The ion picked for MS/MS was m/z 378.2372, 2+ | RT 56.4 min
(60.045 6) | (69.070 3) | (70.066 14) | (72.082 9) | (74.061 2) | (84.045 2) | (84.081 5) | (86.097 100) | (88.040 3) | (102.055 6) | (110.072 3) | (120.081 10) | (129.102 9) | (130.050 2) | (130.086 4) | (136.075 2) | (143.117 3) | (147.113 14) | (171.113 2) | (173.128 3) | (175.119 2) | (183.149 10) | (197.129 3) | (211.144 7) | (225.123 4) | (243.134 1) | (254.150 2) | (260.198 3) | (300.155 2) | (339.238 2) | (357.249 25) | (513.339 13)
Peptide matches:
* [Acetyl]-SIGVPIK (confidence 99%)
Monoisotopic mass: 754.4589 Da
Intensity explained: 89%
Backbone bonds with an ion: 6 of 6
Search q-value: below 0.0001
Source protein: Small nuclear ribonucleoprotein Sm D3 (SNRPD3, P62318)
Protein positions: 2-8
Taxon: Homo sapiens
Order not shown by the fragments: none
Fragment matches: 86.097 imm. L/I, 357.249 y3+, 147.113 y1+, 70.066 imm. P, 513.339 y5+, 183.149 int(PI-CO), 72.082 imm. V, 129.102 y1-H2O+, 211.144 int(PI), 102.055 a1+, 60.045 imm. S, 84.081 imm. K-NH3, 130.086 y1-NH3+, 225.123 b2-H2O+, 143.117 int(IG-CO), 260.198 y2+, 197.129 int(VP), 254.150 int(GVP), 130.050 b1+, 300.155 b3+, 171.113 int(IG), 339.238 y3-H2O+, 243.134 b2+

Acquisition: The biological source of the sample is Homo sapiens. Conditions of this sample: strain: RT-112; material: cultured cells; genotype: HDAC5 overexpression (lentiviral); health: urothelial carcinoma; medium: DMEM GlutaMAX with 10% fetal calf serum. Protease for the digest: trypsin. Instrument and fragmentation method: Q Exactive, HCD.